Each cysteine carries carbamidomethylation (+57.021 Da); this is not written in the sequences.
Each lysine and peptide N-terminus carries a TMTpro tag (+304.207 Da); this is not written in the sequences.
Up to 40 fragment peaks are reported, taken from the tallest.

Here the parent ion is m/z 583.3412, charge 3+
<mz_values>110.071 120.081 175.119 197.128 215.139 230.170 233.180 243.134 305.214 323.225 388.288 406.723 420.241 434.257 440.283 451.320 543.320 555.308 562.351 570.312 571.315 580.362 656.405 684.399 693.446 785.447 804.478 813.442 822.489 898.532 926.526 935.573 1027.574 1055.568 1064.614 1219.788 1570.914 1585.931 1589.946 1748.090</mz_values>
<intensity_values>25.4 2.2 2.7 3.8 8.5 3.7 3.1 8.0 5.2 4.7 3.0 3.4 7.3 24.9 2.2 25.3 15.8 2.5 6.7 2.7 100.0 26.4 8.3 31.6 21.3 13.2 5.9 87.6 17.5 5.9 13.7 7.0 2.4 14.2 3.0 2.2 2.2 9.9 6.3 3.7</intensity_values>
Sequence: EHLEIELEK (confidence 99%)
Bond coverage: 8 of 8
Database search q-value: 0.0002
Organism: Rattus norvegicus
What each peak is:
ion	m/z
Imm-H	110.071
int. LE-CO	215.139
int. LE	243.134
cleaved tag	305.214
b1	434.257
y1	451.320
a2	543.320
y2-H2O	562.351
b2	571.315
y2	580.362
a3	656.405
b3	684.399
y3	693.446
a4	785.447
y4-H2O	804.478
b4	813.442
y4	822.489
a5	898.532
b5	926.526
y5	935.573
a6	1027.574
b6	1055.568
y6	1064.614

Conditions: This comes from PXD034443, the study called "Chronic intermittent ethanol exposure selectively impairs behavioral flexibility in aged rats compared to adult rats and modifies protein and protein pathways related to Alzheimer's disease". Material from Rattus norvegicus was analysed. Sample conditions: material: hippocampus; time: aged (70 weeks old at start); tmt mix: ethanol gavage and water gavage rats; fraction: 17. Proteins were subjected to digestion with trypsin. Mass spectrometer used: Q Exactive HF.